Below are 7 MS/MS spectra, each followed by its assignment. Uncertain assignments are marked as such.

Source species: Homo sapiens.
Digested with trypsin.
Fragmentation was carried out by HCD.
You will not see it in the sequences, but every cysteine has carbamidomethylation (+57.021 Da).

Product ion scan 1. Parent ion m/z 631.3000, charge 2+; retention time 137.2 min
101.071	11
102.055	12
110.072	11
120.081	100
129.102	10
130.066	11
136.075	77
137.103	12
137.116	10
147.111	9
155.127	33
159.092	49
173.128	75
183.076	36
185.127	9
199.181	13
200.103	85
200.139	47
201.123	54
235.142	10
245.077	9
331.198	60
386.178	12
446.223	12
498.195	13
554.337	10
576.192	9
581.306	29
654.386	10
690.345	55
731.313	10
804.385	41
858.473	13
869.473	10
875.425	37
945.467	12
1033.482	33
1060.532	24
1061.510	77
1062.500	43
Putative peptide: AQWANPFDPSK at M+1, 0.90
Measured neutral mass: 1260.585 Da (M+1 peak)
Fragment annotation:
m/z 101.071: immonium Q
m/z 120.081: immonium F
m/z 129.102: y1-H2O
m/z 147.111: y1
m/z 159.092: immonium W
m/z 183.076: b2-NH3
m/z 200.103: b2
m/z 331.198: y3
m/z 386.178: b3
m/z 446.223: y4
m/z 690.345: y6
m/z 804.385: y7
m/z 875.425: y8
m/z 1061.510: y9

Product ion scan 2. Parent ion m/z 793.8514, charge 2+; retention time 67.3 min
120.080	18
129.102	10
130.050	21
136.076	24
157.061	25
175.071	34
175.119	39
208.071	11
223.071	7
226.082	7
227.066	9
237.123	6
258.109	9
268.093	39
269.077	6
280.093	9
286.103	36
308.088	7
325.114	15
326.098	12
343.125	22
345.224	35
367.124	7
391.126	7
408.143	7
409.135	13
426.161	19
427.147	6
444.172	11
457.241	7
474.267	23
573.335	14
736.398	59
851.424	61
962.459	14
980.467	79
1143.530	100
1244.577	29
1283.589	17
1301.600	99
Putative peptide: (+42.01)-DQGTYEDYVEGLR, 0.99
Precursor mass error: -0.9 ppm | Measured neutral mass: 1585.688 Da
Fragment annotation:
m/z 130.050: a1
m/z 136.076: immonium Y
m/z 175.119: y1
m/z 258.109: a2
m/z 268.093: b2-H2O
m/z 269.077: b2-NH3
m/z 286.103: b2
m/z 325.114: b3-H2O
m/z 326.098: b3-NH3
m/z 343.125: b3
m/z 345.224: y3
m/z 426.161: b4-H2O
m/z 427.147: b4-NH3
m/z 444.172: b4
m/z 457.241: y4-NH3
m/z 474.267: y4
m/z 573.335: y5
m/z 736.398: y6
m/z 851.424: y7
m/z 962.459: y8-H2O
m/z 980.467: y8
m/z 1143.530: y9
m/z 1244.577: y10
m/z 1283.589: y11-H2O
m/z 1301.600: y11

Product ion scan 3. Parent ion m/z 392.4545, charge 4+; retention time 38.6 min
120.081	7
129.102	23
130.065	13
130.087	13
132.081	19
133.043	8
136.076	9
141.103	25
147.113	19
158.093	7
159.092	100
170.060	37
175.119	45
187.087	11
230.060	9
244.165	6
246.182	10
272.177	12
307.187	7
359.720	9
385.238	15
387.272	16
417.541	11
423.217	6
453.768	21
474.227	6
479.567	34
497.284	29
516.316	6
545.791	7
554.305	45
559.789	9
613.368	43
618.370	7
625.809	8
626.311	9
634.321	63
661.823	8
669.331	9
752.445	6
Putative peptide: LWCNSHRPELVR, 0.99
Precursor mass error: +0.2 ppm | Measured neutral mass: 1565.789 Da
Fragment annotation:
m/z 133.043: immonium C(cam)
m/z 158.093: y1-NH3
m/z 159.092: immonium W
m/z 175.119: y1
m/z 272.177: a2
m/z 307.187: y5^2+
m/z 385.238: y6^2+
m/z 387.272: y3
m/z 423.217: y10^3+
m/z 453.768: y7^2+
m/z 497.284: y8^2+
m/z 516.316: y4
m/z 545.791: y9-NH3^2+
m/z 554.305: y9^2+
m/z 613.368: y5
m/z 625.809: y10-NH3^2+
m/z 626.311: y10-NH3^2+ iso1
m/z 634.321: y10^2+
m/z 752.445: y6-NH3

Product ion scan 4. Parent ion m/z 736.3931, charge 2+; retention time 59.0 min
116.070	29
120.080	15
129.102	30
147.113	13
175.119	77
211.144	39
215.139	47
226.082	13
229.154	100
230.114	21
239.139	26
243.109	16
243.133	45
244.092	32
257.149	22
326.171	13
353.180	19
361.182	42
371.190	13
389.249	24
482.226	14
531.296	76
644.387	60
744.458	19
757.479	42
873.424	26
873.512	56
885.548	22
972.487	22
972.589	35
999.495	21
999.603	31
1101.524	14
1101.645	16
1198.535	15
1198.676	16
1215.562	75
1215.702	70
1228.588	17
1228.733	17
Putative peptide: IETQN(+0.98)QLLGIADR, 0.45; alternatively IETQNQ(+0.98)LLGIADR, 0.25; alternatively IETQ(+0.98)NQLLGIADR, 0.20
The peaks do not settle the modification site.
Measured neutral mass: 1470.772 Da
Fragment annotation for the leading candidate:
m/z 175.119: y1
m/z 215.139: a2
m/z 243.133: b2
m/z 326.171: b3-H2O
m/z 361.182: y3
m/z 531.296: y5

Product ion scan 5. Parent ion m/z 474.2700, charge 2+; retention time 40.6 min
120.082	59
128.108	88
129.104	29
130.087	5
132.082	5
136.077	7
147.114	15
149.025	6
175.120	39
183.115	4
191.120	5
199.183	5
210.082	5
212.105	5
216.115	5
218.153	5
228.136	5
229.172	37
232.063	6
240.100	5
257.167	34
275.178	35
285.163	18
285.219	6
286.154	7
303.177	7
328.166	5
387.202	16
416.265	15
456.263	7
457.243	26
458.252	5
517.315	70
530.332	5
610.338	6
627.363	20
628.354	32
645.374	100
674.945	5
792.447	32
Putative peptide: (+42.01)-LFQTIQR, 0.99
Precursor mass error: +1.9 ppm | Measured neutral mass: 946.525 Da
Fragment annotation:
m/z 120.082: immonium F
m/z 128.108: a1
m/z 175.120: y1
m/z 275.178: a2
m/z 285.163: b2-H2O
m/z 286.154: y2-NH3
m/z 303.177: y2
m/z 416.265: y3
m/z 517.315: y4
m/z 627.363: y5-H2O
m/z 645.374: y5
m/z 792.447: y6

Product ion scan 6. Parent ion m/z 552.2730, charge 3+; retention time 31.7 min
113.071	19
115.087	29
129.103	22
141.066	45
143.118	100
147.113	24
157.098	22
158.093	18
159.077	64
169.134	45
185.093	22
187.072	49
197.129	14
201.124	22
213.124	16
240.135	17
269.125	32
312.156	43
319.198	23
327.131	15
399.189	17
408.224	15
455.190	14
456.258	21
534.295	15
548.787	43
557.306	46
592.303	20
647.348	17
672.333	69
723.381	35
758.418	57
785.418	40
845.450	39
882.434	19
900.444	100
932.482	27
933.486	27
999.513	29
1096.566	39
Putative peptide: GER(+0.98)QSPVDIDTHTAK, 0.85; alternatively GERQ(+0.98)SPVDIDTHTAK, 0.10
The peaks do not settle the modification site.
Precursor mass error: +0.8 ppm | Measured neutral mass: 1653.797 Da
Fragment annotation for the leading candidate:
m/z 129.103: y1-H2O
m/z 147.113: y1
m/z 157.098: SP-CO internal
m/z 159.077: a2
m/z 169.134: PV-CO internal
m/z 185.093: SP internal
m/z 187.072: b2
m/z 197.129: PV internal
m/z 201.124: y2-NH3
m/z 312.156: PVD internal
m/z 319.198: y3
m/z 327.131: b3-NH3
m/z 399.189: SPVD internal
m/z 455.190: b4-NH3
m/z 456.258: y4
m/z 548.787: y10^2+
m/z 557.306: y5
m/z 592.303: y11^2+
m/z 672.333: y6
m/z 785.418: y7
m/z 882.434: y8-H2O
m/z 900.444: y8
m/z 999.513: y9
m/z 1096.566: y10

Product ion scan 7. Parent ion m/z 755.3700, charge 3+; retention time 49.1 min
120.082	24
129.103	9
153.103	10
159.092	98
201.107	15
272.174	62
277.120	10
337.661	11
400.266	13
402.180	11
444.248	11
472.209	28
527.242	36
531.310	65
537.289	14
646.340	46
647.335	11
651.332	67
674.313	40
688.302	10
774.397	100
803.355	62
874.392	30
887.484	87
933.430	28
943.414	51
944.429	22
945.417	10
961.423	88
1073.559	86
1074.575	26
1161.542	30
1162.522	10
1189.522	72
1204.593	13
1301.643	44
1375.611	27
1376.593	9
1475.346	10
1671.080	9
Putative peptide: (+42.01)-RMQAFEASPMWLQDMKPR, 0.98
Precursor mass error: +8.0 ppm | Measured neutral mass: 2263.088 Da
Fragment annotation:
m/z 120.082: immonium F
m/z 159.092: immonium W
m/z 272.174: y2
m/z 277.120: FE internal
m/z 400.266: y3
m/z 444.248: y7^2+
m/z 531.310: y4
m/z 537.289: y8^2+
m/z 646.340: y5
m/z 651.332: y10^2+
m/z 774.397: y6
m/z 887.484: y7
m/z 945.417: b8-H2O
m/z 1073.559: y8
m/z 1204.593: y9
m/z 1301.643: y10